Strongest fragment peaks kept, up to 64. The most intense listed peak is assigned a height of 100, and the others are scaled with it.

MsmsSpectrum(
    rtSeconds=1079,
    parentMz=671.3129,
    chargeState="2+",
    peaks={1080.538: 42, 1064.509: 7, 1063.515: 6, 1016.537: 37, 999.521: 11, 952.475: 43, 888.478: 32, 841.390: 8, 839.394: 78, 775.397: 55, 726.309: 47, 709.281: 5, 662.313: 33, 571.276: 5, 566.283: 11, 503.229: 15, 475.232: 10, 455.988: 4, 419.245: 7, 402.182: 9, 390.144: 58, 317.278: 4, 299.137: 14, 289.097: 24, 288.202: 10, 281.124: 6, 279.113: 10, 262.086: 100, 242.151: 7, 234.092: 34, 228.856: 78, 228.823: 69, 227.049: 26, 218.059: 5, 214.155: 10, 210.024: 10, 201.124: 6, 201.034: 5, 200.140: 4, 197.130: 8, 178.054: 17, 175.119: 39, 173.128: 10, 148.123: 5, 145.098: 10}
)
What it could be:
* TC(+57.02)QILC(+57.02)M(+15.99)MLR - fair
* TC(+57.02)QILC(+57.02)MM(+15.99)LR - speculative
From protein: Probable ATP-dependent RNA helicase DDX49 (DDX49, Q9Y6V7)
Position in protein: 260-269
Observed mass: 1340.611 Da
Fragment assignments (top candidate): b2 at 262.09, y6 at 839.39, b3 at 390.14, y6-CH4SO at 775.40, y5 at 726.31, y7 at 952.48, y8 at 1080.54, y1 at 175.12, y8-CH4SO at 1016.54, a2 at 234.09, parent-H2O++ at 662.31, y7-CH4SO at 888.48, internal C(+57.02)Q at 289.10, b4 at 503.23, y4 at 566.28, a4 at 475.23, y2 at 288.20, internal QI-CO at 214.16, internal C(+57.02)QI at 402.18, internal QI at 242.15, y8-NH3 isotope at 1064.51, y3 at 419.25, y8-NH3 at 1063.52, y5-NH3 at 709.28

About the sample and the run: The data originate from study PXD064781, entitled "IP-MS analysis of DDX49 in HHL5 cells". The sample originates from Homo sapiens. Sample conditions: strain: HHL5; material: hepatocyte cell line cells; treatment: oleic acid/palmitic acid; time: 24 h; extract: anti-Flag immunoprecipitation, SDS-PAGE lane. Proteolytic enzyme: trypsin. Acquired on Orbitrap Exploris 480 with HCD.